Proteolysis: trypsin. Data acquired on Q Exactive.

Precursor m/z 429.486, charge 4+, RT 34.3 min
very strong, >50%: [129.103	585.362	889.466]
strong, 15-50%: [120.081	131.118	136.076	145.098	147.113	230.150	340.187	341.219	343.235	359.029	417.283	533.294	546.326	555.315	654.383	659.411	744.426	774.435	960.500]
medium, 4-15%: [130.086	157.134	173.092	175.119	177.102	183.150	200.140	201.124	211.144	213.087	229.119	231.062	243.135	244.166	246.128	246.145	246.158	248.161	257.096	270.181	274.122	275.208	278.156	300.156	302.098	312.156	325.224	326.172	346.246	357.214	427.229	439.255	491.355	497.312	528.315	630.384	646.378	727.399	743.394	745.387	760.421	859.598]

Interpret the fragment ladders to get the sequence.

In neutral form, the 4+ precursor at m/z 429.486 has a mass of 1713.915 Da.

For the y series, read from the C-terminus and start from water plus a proton (19.018):
y1 147.113: +128.095 = K
y2 275.208: +128.095 = K
y3 346.246: +71.038 = A
y4 417.283: +71.037 = A
y5 546.326: +129.043 = E
y6 659.411: +113.085 = L/I
y7 774.435: +115.024 = D
y8 889.466: +115.031 = possibly D
y9 960.500: +71.034 = A
Going from the last y ion to the whole peptide (MH+): 754.42 = an open gap

b fragments, read from the N-terminus, starting with one proton (1.007):
b2 230.150: +229.143 = maybe K + T; order not shown
b3 343.235: +113.085 = L/I
b5 555.315: +212.080 = maybe D + P; order not shown
b6 654.383: +99.068 = V

From b 654.383, y 960.500 and the neutral mass: 101.05 = T

Together the steps give [gap 229.143]L[gap 212.080]VTA[gap 115.031]DLEAAKK, with each open stretch written as its mass. Mass does not tell L from I, so L stands for either.

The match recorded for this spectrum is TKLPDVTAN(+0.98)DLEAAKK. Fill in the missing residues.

229.143: TK, 229.143 by calculation
212.080: PD, 212.080 by calculation
115.031: N(+0.98), 115.027 by calculation
Peptide mass: 1713.915 Da (calculated).

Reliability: confident
Fragment assignments:
- 129.10: y1-H2O
- 130.09: y1-NH3
- 147.11: y1
- 230.15: b2
- 275.21: y2
- 302.10: int. AN(+0.98)D
- 312.16: int. PDV
- 325.22: b3-H2O
- 326.17: int. LPD
- 343.24: b3
- 346.25: y3
- 417.28: y4
- 528.32: y5-H2O
- 546.33: y5
- 555.32: b5
- 654.38: b6
- 659.41: y6
- 743.39: y14 2+
- 774.44: y7
- 889.47: y8
- 960.50: y9